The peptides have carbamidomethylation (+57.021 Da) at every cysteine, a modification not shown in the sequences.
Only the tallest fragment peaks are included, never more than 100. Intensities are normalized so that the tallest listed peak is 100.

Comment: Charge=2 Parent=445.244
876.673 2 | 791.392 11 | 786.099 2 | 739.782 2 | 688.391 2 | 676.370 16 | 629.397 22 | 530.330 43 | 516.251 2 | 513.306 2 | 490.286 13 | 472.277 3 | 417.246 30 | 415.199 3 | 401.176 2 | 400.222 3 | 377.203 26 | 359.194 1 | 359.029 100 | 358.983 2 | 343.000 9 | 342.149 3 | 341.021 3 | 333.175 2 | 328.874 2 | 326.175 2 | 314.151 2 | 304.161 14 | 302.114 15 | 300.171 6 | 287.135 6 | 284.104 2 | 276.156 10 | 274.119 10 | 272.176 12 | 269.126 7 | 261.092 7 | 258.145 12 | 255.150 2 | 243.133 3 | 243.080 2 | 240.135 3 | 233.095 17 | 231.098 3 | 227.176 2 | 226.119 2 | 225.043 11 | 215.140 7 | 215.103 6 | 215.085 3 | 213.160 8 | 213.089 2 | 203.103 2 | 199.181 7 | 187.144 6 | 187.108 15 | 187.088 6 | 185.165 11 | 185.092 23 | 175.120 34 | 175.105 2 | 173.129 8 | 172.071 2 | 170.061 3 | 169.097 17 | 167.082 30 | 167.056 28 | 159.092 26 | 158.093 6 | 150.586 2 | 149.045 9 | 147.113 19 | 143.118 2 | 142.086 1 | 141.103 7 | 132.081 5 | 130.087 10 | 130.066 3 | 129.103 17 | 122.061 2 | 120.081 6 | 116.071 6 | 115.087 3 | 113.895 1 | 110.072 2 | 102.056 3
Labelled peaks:
y1+: 175.120
y2+: 304.161
y3+: 417.246
y4+: 530.330
y5+: 629.397
b2+: 261.092
y1-NH3+: 158.093
y2-NH3+: 287.135
y3-NH3+: 400.222
y4-NH3+: 513.306
b2-H2O+: 243.080
b3-H2O+: 342.149
a1+: 102.056
a2+: 233.095
Proposed sequence: EMVLLER (prob. 0.98)
Chemical formula: C38H68N10O12S
Bond coverage: 5 of 6
From protein: Extracellular tyrosine-protein kinase PKDCC (PKDCC, Q504Y2)
Location: 199-205
Organism: Homo sapiens
Order taken from the database: E1-M2

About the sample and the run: The sample material stems from Homo sapiens. Protease for the digest: trypsin. Instrument: Q Exactive, HCD.